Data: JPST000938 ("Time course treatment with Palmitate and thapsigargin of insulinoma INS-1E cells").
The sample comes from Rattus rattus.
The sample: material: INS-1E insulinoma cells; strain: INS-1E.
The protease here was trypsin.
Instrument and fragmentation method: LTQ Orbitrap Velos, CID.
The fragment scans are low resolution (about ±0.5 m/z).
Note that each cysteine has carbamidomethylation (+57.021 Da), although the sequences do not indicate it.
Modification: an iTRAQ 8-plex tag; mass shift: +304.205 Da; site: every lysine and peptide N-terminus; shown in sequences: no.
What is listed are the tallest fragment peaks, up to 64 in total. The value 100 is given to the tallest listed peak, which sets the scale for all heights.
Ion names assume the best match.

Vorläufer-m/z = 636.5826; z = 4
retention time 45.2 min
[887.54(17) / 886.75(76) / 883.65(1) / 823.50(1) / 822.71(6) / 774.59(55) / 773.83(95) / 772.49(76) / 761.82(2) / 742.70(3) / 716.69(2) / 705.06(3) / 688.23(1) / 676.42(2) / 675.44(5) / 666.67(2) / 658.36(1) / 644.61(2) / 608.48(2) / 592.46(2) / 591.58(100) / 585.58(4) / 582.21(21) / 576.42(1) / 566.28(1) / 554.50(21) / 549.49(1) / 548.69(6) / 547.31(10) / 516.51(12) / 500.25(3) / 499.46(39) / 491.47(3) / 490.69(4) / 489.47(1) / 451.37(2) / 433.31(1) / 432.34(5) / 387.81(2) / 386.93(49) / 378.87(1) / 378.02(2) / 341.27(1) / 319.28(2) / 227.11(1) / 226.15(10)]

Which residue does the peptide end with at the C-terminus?
Arginine, R.

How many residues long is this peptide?
Residue count: 20.

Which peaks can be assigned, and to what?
{"319.28": "y3", "432.34": "y4", "547.31": "y5", "675.44": "y6", "772.49": "y7", "386.93": "y7++", "499.46": "y9++", "585.58": "y11++", "716.69": "b10++", "773.83": "b11++", "516.51": "b11+++", "822.71": "b12++", "886.75": "b13++", "591.58": "b13+++", "676.42": "y6 13C"}

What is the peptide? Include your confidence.
RREEEALVSGDPQPQDLGSR
Estimated probability: 99%